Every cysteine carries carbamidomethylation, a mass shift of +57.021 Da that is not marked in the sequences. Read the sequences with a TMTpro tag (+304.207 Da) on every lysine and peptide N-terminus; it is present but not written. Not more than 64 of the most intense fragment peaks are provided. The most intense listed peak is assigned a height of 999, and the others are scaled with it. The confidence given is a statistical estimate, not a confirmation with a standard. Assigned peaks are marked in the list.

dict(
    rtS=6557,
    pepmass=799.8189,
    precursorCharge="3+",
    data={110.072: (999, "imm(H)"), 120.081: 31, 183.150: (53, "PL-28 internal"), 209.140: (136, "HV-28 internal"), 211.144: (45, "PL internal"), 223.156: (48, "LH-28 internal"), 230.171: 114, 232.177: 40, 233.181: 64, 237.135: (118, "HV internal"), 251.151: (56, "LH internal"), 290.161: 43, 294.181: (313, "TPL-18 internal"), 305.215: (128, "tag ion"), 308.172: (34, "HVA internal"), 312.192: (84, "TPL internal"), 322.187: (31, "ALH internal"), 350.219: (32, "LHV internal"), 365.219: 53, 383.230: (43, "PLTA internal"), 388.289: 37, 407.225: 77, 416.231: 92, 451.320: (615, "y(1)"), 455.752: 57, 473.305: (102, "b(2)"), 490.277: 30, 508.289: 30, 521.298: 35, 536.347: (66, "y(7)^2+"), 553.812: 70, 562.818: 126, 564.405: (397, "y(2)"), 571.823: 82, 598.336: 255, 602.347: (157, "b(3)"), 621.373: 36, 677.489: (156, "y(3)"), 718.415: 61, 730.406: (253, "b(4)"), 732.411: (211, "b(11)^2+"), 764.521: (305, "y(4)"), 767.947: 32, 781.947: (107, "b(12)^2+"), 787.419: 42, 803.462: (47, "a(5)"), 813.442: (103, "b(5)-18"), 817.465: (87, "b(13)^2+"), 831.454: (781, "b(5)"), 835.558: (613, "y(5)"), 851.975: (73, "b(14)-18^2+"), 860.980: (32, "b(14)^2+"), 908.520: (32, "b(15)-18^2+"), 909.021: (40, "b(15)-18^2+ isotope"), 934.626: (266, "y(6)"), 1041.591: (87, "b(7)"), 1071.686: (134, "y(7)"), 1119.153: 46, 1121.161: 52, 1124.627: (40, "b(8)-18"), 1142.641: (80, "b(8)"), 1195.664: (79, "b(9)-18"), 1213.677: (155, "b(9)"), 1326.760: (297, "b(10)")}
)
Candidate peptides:
1) PAEQTPLTALHVASLIK (99%)
Modifications: only the fixed ones
Calculated monoisotopic mass: 2396.4288 Da
Precursor mass error: +2.5 ppm
Cleavages seen: 14 of 16
Protein match: Aldehyde dehydrogenase 1A1 (ALDH1A1, P00352)
Protein positions: 194-210
Observed mass: 2396.435 Da

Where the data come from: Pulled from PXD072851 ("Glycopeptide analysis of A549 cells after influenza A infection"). Sample conditions: organism: Homo sapiens; influenza A virus; strain: A549; material: cells; fraction: F14. Digestion: trypsin. Fragmentation = HCD.